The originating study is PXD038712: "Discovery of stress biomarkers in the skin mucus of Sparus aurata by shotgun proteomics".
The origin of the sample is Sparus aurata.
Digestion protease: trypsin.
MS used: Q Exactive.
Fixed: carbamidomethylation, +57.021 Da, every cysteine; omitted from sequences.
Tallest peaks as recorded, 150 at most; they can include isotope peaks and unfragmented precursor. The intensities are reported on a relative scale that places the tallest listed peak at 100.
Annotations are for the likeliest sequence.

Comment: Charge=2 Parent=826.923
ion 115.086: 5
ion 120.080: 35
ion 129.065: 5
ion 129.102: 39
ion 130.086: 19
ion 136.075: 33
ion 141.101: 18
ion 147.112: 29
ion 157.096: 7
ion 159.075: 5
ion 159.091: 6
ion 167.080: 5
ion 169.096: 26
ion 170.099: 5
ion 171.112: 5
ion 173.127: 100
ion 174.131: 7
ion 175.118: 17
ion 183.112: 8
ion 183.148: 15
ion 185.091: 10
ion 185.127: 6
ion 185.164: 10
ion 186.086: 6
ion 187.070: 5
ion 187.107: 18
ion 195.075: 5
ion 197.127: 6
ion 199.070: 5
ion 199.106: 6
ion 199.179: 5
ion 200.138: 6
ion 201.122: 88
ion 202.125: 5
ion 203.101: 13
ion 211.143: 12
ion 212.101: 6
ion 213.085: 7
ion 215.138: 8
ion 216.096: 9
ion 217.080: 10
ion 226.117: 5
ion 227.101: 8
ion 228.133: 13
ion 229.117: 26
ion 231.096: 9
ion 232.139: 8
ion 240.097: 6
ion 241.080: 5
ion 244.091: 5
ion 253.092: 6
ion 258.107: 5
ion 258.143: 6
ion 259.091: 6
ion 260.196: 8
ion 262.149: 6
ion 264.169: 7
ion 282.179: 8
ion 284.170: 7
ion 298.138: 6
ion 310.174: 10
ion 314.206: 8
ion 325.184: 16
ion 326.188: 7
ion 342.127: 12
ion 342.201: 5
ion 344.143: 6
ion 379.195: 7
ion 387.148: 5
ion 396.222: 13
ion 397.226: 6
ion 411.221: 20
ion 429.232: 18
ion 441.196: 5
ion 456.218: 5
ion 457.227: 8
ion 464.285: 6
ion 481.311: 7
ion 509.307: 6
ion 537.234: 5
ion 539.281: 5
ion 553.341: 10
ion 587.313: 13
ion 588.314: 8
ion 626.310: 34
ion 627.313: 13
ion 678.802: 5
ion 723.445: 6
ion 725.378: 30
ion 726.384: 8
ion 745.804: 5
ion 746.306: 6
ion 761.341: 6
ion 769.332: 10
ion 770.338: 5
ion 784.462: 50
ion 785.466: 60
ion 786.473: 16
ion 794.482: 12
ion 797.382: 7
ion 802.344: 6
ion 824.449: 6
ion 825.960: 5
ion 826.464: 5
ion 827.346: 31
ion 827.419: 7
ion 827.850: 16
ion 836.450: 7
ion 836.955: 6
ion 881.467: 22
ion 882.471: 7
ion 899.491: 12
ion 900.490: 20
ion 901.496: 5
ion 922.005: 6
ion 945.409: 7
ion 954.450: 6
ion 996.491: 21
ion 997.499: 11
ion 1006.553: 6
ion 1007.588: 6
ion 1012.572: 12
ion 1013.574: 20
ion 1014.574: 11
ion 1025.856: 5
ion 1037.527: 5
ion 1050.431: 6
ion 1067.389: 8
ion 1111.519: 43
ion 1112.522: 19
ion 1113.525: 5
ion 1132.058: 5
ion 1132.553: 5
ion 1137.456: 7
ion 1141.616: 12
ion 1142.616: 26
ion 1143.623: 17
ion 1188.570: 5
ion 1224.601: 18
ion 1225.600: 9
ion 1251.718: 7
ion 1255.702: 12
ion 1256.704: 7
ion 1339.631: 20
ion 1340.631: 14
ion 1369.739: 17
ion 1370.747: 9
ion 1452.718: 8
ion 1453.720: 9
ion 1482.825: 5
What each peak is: 129.102 is y1-H2O+; 130.086 is y1-NH3+; 136.075 is imm(Y); 147.112 is y1+; 173.127 is a2+; 174.131 is a2+ iso1; 183.112 is b2-H2O+; 201.122 is b2+; 202.125 is b2+ iso1; 310.174 is y2+; 314.206 is b3+; 342.201 is int ILD; 344.143 is int DLD; 387.148 is int DDGV; 411.221 is y3+; 429.232 is b4+; 457.227 is int LDLD; 539.281 is y4+; 626.310 is y5+; 627.313 is y5+ iso1; 725.378 is y6+; 726.384 is y6+ iso1; 824.449 is y7+; 881.467 is y8+; 882.471 is y8+ iso1; 996.491 is y9+; 997.499 is y9+ iso1; 1111.519 is y10+; 1112.522 is y10+ iso1; 1113.525 is y10+ iso2; 1224.601 is y11+; 1225.600 is y11+ iso1; 1339.631 is y12+; 1340.631 is y12+ iso1; 1452.718 is y13+; 1453.720 is y13+ iso1
Best candidate: SILDLDDGVVSQTYK [firm]
Mods: none
Chemical formula: C72H117N17O27
Monoisotopic mass: 1651.8305 Da
Bonds covered: 13 of 14
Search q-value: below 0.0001
Taxon: Sparus aurata
Precursor neutral mass: 1651.831 Da